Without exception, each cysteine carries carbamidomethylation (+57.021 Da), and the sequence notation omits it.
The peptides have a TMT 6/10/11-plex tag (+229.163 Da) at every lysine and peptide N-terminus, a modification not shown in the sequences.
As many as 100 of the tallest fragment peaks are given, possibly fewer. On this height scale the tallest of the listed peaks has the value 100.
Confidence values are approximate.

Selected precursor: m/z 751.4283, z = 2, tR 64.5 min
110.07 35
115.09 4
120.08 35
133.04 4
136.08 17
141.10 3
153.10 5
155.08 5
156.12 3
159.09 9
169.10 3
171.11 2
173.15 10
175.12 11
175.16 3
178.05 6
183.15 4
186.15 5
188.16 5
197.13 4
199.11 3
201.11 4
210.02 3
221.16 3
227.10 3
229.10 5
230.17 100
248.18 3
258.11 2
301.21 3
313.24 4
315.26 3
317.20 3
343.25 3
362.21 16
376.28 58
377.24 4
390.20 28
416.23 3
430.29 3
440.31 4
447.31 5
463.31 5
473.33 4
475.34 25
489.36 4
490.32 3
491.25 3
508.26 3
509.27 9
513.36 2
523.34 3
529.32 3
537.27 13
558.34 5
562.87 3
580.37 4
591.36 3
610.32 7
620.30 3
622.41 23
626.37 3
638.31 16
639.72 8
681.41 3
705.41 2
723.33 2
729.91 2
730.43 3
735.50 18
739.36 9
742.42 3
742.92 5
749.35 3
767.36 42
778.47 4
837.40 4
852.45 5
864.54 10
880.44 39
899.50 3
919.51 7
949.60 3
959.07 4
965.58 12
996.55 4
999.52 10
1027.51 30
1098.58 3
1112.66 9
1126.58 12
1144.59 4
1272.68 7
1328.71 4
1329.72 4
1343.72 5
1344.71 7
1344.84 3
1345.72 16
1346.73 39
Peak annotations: 120.08 = immonium F, 133.04 = immonium C(cam), 230.17 = tag ion, 362.21 = a1, 376.28 = y1, 390.20 = b1, 475.34 = y2, 491.25 = int(FTEL), 509.27 = a2, 537.27 = b2, 610.32 = a3, 620.30 = b3-H2O, 622.41 = y3, 638.31 = b3, 735.50 = y4, 739.36 = a4, 742.42 = parent-H2O++, 742.92 = parent-NH3++, 749.35 = b4-H2O, 767.36 = b4, 852.45 = a5, 864.54 = y5, 880.44 = b5, 965.58 = y6, 999.52 = a6, 1027.51 = b6, 1098.58 = a7, 1112.66 = y7, 1126.58 = b7
Best hit: CFTELFVK
Reliability: 99%
Modified residues: only the fixed ones
Chemical formula: C65[13C]8H114N12[15N]2O17S
Theoretical neutral mass: 1500.8416 Da
Share of listed intensity explained: 59%
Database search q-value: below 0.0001
Protein match: Myosin-binding protein C, fast-type (Mybpc2, Q5XKE0)
Position in protein: 330-337
Neutral mass: 1500.842 Da
Order taken from the database: none

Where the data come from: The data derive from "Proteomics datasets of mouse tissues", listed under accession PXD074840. Sample origin: Mus musculus. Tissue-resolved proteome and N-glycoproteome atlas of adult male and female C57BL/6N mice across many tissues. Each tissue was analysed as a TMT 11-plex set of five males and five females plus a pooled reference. Experimental condition: strain: C57BL/6N; sex: male and female mixed in TMT set. Digested with trypsin. Precursors were fragmented using HCD; instrument: Orbitrap Exploris 240.